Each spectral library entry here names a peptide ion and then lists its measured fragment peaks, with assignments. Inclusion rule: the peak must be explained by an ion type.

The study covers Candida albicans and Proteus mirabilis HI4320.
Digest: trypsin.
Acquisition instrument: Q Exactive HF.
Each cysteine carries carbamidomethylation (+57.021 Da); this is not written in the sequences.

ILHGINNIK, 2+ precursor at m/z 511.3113
129.102: 1000 y1-H2O+
130.087: 763 y1-NH3+
147.113: 880 y1+
199.181: 523 a2+
260.197: 237 y2+
308.171: 380 int. LHG
342.178: 185 int. INN
346.225: 207 b3-H2O+
364.234: 329 b3+
374.240: 157 y3+
398.227: 577 y7++
399.199: 342 int. GINN
421.259: 163 b4+
422.214: 343 int. HGIN
488.285: 188 y4+
601.367: 136 y5+
658.388: 942 y6+
762.425: 191 b7+
778.417: 120 y7-NH3+
795.447: 415 y7+
Posterior probability: 0.99

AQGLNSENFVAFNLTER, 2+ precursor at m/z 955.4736
120.081: 464 Imm-F
143.117: 234 int. GL-CO
158.092: 144 y1-NH3+
171.113: 136 int. GL
175.118: 713 y1+
183.076: 290 b2-NH3+
186.087: 166 int. QG
200.102: 630 b2+
200.139: 132 int. LN-CO
202.082: 149 int. NS
219.113: 129 int. AF
228.134: 436 int. LN
240.098: 191 b3-NH3+
257.124: 1000 b3+
262.118: 106 int. NF
299.170: 175 int. QGL
304.161: 146 y2+
405.209: 222 y3+
467.231: 125 b5-NH3+
518.292: 253 y4+
632.335: 450 y5+
779.400: 467 y6+
850.437: 897 y7+
949.503: 661 y8+
1096.575: 298 y9+
1210.612: 345 y10+
1211.610: 359 y10+ isotope
1339.668: 144 y11+
1426.678: 264 y12+
1540.729: 265 y13+
1541.724: 338 y13+ isotope
Posterior probability: 0.99

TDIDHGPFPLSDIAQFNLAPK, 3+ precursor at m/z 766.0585
120.081: 279 Imm-F
129.103: 150 y1-H2O+
130.086: 180 y1-NH3+
147.112: 337 y1+
169.097: 152 int. AP
183.149: 320 int. PL-CO
200.103: 319 int. AQ
201.123: 291 int. LS
211.144: 208 int. PL
226.153: 169 y2-H2O+
228.136: 165 int. NL
229.120: 160 int. DI
244.165: 1000 y2+
262.118: 206 int. FN
276.132: 132 int. QF
315.203: 302 y3+
375.202: 133 int. FNL
413.204: 492 int. PLSD
554.254: 202 a5+
582.251: 282 b5+
639.274: 272 b6+
689.403: 222 y6+
817.458: 214 y7+
883.402: 741 b8+
888.493: 297 y8+
1295.598: 320 b12+
Posterior probability: 0.99

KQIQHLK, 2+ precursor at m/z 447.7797
129.102: 1000 y1-H2O+
130.086: 299 y1-NH3+
147.112: 356 y1+
240.134: 118 b2-NH3+
260.195: 132 y2+
397.253: 217 y3+
508.290: 91 y4-NH3+
635.357: 104 b5+
638.388: 87 y5+
Posterior probability: 0.95